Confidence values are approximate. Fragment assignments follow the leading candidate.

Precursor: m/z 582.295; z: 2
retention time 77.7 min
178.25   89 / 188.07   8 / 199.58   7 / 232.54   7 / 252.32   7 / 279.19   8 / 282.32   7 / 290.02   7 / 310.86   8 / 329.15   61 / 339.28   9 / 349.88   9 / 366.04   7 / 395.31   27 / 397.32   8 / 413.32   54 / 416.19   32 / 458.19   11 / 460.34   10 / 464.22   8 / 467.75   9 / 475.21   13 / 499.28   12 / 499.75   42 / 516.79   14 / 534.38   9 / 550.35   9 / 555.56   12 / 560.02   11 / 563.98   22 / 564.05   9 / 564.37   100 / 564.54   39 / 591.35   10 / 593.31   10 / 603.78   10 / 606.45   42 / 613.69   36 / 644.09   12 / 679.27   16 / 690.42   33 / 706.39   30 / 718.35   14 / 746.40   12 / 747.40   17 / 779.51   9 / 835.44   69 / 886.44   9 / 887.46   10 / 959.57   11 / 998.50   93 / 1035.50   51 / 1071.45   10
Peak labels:
329.15 y(2)
458.19 y(3)
499.75 b(8)^2
593.31 b(5)
706.39 b(6)
718.35 y(5)
835.44 b(7)
998.50 b(8)
1035.50 y(8)
Proposed peptide: KAM[Oxidation]VFLEYF [firm]
Elemental formula: C57H82N10O14S
Share of listed intensity explained: 32%
Backbone bonds with an ion: 6 of 8
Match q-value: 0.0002
Protein's organism: Homo sapiens

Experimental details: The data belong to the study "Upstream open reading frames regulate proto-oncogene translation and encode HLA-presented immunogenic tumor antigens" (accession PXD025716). The specimen is from Homo sapiens. Experimental condition: material: CD34-enriched hematopoietic progenitor cells from mobilized blood; clinical group: benign (no hematological malignancy); extract: HLA class I peptides (W6/32 immunoaffinity); method: nano-LC-MS/MS, Orbitrap Fusion Lumos, CID, positive. Take into account that no protease digestion was applied to these peptides. Peptides were fragmented with CID.